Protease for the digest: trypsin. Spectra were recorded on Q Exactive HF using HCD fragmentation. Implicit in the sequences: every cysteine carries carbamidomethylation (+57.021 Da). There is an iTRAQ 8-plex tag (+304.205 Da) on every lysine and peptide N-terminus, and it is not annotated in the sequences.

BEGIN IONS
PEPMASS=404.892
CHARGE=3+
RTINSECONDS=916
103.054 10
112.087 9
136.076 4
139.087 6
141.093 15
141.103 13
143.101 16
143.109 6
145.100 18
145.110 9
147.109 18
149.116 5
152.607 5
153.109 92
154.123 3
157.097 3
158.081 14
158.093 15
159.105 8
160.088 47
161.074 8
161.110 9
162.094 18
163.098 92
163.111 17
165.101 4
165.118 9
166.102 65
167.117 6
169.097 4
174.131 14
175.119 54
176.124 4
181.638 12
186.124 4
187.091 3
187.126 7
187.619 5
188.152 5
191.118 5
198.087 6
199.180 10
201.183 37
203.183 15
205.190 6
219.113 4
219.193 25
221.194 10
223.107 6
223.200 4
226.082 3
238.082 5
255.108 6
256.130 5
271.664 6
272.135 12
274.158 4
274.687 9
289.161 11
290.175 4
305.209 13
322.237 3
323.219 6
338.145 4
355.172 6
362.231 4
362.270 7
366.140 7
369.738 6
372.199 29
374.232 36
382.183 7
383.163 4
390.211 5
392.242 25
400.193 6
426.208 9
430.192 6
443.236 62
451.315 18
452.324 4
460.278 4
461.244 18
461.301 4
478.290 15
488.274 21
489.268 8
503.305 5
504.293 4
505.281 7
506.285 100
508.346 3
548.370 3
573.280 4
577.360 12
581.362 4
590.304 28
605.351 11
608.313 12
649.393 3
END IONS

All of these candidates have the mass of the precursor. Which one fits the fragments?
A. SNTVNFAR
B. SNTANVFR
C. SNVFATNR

C.

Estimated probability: 99%
Peak identities:
112.087 → immonium R-NH3
158.093 → y1-NH3
175.119 → y1
176.124 → y1 13C
272.135 → y2-NH3
289.161 → y2
305.209 → whole tag
372.199 → y3-H2O
390.211 → y3
392.242 → b1
443.236 → y4-H2O
461.244 → y4
478.290 → a2
488.274 → b2-H2O
489.268 → b2-NH3
506.285 → b2
577.360 → a3
590.304 → y5-H2O
605.351 → b3
608.313 → y5